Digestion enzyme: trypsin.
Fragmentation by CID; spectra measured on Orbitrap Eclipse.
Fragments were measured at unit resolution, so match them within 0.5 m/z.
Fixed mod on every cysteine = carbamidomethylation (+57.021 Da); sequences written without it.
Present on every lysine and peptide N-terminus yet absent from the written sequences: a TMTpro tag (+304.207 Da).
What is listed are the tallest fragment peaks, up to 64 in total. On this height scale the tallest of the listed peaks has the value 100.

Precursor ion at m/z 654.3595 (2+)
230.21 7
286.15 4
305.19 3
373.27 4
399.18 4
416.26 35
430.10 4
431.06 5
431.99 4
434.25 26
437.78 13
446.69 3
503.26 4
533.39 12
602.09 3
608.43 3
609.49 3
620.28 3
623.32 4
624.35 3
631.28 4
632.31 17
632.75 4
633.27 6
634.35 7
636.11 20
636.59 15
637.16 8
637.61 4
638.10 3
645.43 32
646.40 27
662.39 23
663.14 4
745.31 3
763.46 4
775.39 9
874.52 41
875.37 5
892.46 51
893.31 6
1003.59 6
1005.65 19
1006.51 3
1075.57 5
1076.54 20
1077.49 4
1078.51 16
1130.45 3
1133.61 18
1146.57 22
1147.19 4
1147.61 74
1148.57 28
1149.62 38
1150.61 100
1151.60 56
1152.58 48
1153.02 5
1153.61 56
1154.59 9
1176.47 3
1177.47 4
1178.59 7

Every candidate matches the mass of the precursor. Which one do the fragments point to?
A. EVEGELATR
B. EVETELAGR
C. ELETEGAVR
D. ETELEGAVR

B. Matched ions (b and y): 9 for A, 13 for B, 5 for C and 4 for D.

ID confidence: firm
Identified fragments: y4 = 416.26, y6 = 646.40, y7 = 775.39, y8 = 874.52, y8++ = 437.78, b1 = 434.25, b2 = 533.39, b3 = 662.39, b4 = 763.46, b5 = 892.46, b6 = 1005.65, b7 = 1076.54, b8 = 1133.61, y3-NH3 = 286.15, y4-NH3 = 399.18, a3 = 634.35, p-H2O++ = 645.43, y8 isotope = 875.37, b5 isotope = 893.31, b6 isotope = 1006.51, b7 isotope = 1077.49